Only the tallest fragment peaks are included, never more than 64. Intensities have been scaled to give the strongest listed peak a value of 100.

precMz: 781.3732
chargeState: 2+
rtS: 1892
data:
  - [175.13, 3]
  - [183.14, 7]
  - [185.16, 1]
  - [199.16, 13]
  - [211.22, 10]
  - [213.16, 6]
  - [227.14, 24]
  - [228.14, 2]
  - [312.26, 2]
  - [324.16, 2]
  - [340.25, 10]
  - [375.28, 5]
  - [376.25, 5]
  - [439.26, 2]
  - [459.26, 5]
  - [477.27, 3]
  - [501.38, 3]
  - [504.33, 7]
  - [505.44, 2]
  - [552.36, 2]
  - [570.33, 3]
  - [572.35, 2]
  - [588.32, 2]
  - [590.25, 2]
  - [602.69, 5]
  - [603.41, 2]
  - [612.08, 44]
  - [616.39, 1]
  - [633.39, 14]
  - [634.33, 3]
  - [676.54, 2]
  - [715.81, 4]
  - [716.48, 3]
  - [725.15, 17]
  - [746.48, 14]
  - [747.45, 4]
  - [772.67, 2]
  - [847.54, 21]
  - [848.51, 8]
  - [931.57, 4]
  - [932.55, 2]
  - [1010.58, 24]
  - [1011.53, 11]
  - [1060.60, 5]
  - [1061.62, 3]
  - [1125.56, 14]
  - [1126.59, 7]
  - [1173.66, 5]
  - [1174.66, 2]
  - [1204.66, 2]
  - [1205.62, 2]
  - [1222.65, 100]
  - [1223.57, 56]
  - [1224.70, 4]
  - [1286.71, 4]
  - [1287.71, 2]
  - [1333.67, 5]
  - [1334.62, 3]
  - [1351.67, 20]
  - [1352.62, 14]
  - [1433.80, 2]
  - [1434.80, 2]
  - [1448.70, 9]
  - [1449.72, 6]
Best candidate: IPEPDYTIEEAER [99%]
Calculated mass: 1560.7308 Da
Bond coverage: 11 of 12
Observed mass: 1560.732 Da
Order taken from the database: A11-E12
Fragment ions:
- 175.13: y1
- 375.28: y3
- 504.33: y4
- 633.39: y5
- 746.48: y6
- 847.54: y7
- 1010.58: y8
- 1125.56: y9
- 1222.65: y10
- 612.08: y10^2+
- 1351.67: y11
- 1448.70: y12
- 725.15: y12^2+
- 211.22: b2
- 340.25: b3
- 552.36: b5
- 1204.66: y10-18
- 1205.62: y10-17
- 1333.67: y11-18
- 183.14: a2
- 312.26: a3
- 772.67: precursor-18^2+
- 505.44: y4 iso1
- 634.33: y5 iso1
- 747.45: y6 iso1
- 848.51: y7 iso1
- 1011.53: y8 iso1
- 1126.59: y9 iso1
- 1223.57: y10 iso1
- 1352.62: y11 iso1
- 1449.72: y12 iso1

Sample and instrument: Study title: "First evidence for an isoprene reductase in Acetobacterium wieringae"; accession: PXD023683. Sample conditions: organism: enrichment culture (Acetobacterium wieringae and Comamonas sp.); material: cells; medium: H2/bicarbonate minimal medium; treatment: no isoprene; time: 10 days. Peptides were generated by digestion with trypsin. Fragment spectra were generated by HCD and measured on Orbitrap Fusion Lumos. Fragment masses are of low resolution, good to about 0.5 m/z.